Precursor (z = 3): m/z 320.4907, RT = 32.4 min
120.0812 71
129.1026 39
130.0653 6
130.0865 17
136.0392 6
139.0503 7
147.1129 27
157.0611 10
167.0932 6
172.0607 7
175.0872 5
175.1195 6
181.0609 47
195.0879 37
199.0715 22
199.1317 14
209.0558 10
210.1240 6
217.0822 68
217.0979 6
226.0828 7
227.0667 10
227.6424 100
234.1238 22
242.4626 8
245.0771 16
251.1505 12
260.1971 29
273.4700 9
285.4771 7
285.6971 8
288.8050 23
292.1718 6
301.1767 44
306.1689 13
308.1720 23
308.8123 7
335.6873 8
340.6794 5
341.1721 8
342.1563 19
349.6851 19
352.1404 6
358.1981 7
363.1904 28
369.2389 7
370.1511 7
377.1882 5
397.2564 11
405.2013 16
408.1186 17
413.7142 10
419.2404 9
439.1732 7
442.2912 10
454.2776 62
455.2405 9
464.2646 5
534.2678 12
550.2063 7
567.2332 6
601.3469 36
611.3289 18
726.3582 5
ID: DENFGHLK (confidence 99%)
Modifications: none
Molecular formula: C42H62N12O14
Monoisotopic mass: 958.4508 Da
Error: -0.6 ppm
Bonds covered: 6 of 7
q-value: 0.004
Measured neutral mass: 958.450 Da
Ions assigned: 120.0812 = F immonium; 129.1026 = y_1-H2O; 130.0865 = y_1-NH3; 147.1129 = y_1; 167.0932 = GH-CO internal; 195.0879 = GH internal; 199.1317 = y_3²⁺; 217.0822 = a_2; 227.0667 = b_2-H2O; 227.6424 = y_4²⁺; 245.0771 = b_2; 251.1505 = HL internal; 260.1971 = y_2; 301.1767 = y_5²⁺; 308.1720 = GHL internal; 342.1563 = FGH internal; 349.6851 = y_6-NH3²⁺; 358.1981 = y_6²⁺; 397.2564 = y_3; 413.7142 = y_7-H2O²⁺; 454.2776 = y_4; 455.2405 = FGHL internal; 601.3469 = y_5

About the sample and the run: Digestion of the proteins employed trypsin. Tandem mass spectra were obtained on Q Exactive HF.